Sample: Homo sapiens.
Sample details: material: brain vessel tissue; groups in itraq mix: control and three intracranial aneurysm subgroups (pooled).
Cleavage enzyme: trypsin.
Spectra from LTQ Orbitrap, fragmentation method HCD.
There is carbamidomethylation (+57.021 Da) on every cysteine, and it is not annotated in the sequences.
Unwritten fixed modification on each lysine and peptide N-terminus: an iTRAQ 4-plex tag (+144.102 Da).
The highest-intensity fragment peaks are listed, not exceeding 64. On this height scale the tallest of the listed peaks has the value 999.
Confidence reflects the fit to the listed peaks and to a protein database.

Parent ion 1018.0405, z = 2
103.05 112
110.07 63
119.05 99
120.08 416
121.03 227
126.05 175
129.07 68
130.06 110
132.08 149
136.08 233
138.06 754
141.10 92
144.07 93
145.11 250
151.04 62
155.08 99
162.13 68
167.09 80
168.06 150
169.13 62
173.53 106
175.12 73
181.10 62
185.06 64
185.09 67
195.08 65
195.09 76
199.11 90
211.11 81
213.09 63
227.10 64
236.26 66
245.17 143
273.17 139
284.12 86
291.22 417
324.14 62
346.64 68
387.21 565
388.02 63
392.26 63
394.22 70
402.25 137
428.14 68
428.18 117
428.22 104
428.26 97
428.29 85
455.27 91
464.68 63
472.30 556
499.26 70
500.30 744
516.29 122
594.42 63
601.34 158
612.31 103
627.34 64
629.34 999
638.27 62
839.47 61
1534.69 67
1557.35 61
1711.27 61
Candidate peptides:
#1 QNLEPLFEQYINNLR - 99%
Modifications: only the fixed ones
Explained intensity: 50%
Bond coverage: 8 of 14
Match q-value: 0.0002
Precursor neutral mass: 2034.066 Da
Residues the ladder does not order: P5-L6, F7-I11, N13-L14
Peak identities:
175.12 y1
402.25 y3
516.29 y4
273.17 b1
387.21 b2
500.30 b3
629.34 b4
839.47 b6
499.26 y4-NH3
612.31 b4-NH3
245.17 a1
472.30 a3
601.34 a4
199.11 int(EP-CO)
227.10 int(EP)
120.08 Imm-F
136.08 Imm-Y
145.11 cleaved tag